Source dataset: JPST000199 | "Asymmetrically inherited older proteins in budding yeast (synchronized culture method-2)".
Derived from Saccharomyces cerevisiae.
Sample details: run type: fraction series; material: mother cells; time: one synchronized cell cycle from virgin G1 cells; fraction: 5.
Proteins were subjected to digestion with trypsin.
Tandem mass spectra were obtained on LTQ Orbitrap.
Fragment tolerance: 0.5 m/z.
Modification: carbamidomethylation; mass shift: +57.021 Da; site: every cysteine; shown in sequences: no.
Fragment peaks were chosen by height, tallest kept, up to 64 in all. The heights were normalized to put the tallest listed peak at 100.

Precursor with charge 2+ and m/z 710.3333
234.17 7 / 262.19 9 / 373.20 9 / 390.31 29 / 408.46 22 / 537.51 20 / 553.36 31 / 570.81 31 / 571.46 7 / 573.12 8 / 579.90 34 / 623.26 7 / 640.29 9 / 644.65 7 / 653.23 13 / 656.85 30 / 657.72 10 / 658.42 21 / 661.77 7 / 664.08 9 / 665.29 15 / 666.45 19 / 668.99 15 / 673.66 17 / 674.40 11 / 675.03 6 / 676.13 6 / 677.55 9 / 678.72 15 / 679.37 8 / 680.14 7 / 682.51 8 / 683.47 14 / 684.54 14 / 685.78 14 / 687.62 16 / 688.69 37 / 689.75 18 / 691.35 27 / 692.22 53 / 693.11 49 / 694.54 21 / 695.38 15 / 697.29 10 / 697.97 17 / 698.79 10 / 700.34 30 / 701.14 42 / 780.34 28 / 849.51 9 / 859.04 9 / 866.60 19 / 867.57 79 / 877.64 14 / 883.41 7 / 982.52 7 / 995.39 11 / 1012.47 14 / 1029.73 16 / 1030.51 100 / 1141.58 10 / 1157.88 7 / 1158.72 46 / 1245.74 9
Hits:
#1 NFQYSNEEGGLR[Label:13C(6)] | confident
PTMs: a heavy SILAC label on R12; Formula: C54[13C]6H88N18O22; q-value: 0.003; From protein: U4/U6 small nuclear ribonucleoprotein PRP4 (PRP4, P20053); Position in protein: 245-256; Taxon: Saccharomyces cerevisiae; Measured neutral mass: 1418.652 Da
Explained peaks: {"y9": 1030.51, "y8": 867.57, "y10": 1158.72, "precursor-18(2+)": 701.14, "y10(2+)": 579.90, "b4": 553.36, "b3": 390.31, "y7": 780.34, "y4": 408.46, "y5": 537.51, "y6": 666.45, "b7-17": 866.60, "b8": 1012.47, "b8-17": 995.39, "y10-17": 1141.58, "b3-17": 373.20, "y8-18": 849.51, "b5": 640.29, "b2": 262.19, "b5-17": 623.26, "b7": 883.41, "y11-18(2+)": 644.65, "a2": 234.17}